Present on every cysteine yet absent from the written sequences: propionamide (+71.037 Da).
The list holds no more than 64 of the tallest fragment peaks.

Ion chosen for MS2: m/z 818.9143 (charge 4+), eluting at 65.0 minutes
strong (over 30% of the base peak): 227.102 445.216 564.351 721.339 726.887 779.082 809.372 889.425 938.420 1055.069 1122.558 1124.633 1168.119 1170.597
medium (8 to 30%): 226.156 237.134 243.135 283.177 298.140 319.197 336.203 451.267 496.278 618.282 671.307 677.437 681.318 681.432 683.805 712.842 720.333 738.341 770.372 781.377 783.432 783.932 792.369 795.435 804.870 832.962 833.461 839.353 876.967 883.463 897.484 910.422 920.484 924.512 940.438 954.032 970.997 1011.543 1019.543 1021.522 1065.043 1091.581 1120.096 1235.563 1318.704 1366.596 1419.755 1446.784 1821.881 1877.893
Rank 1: VHVSEEGAEPEAMLEVLGPKPALPAGTEDTAK (prob. 99%)
Mods: none; Formula: C142H230N36O50S; Calculated monoisotopic mass: 3271.6282 Da; Taxon: Bos taurus
Fragment ions: 319.20: y_3; 721.34: y_7; 792.37: y_8; 889.43: y_9; 445.22: y_9 2+; 1170.60: y_12; 726.89: y_15 2+; 783.43: y_16 2+; 832.96: y_17 2+; 897.48: y_18 2+; 954.03: y_19 2+; 1019.54: y_20 2+; 1055.07: y_21 2+; 1168.12: y_23 2+; 779.08: y_23 3+; 237.13: b_2; 336.20: b_3; 681.32: b_6; 738.34: b_7; 809.37: b_8; 938.42: b_9; 1235.56: b_12; 618.28: b_12 2+; 1366.60: b_13; 683.81: b_13 2+; 804.87: b_15 2+; 1877.89: b_18; 720.33: b_7-H2O; 910.42: a_9; 226.16: int. PK; 227.10: int. EP; 243.14: int. LE; 283.18: int. GPK; 298.14: int. AEP; 671.31: int. PEAMLE; 783.93: y_16 2+ isotope; 833.46: y_17 2+ isotope

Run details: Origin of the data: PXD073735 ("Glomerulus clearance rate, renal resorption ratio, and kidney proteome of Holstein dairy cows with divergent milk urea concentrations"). The sample was sourced from Bos taurus. The study asks why Holstein dairy cows with high milk urea concentrations have lower renal clearance of urea, uric acid and creatinine. It compares renal clearance and the kidney cortex and medulla proteome of 9 high-milk-urea cows with 9 low-milk-urea cows kept on the same diet. The peptides come from proteins digested with trypsin. Instrument: Q Exactive HF.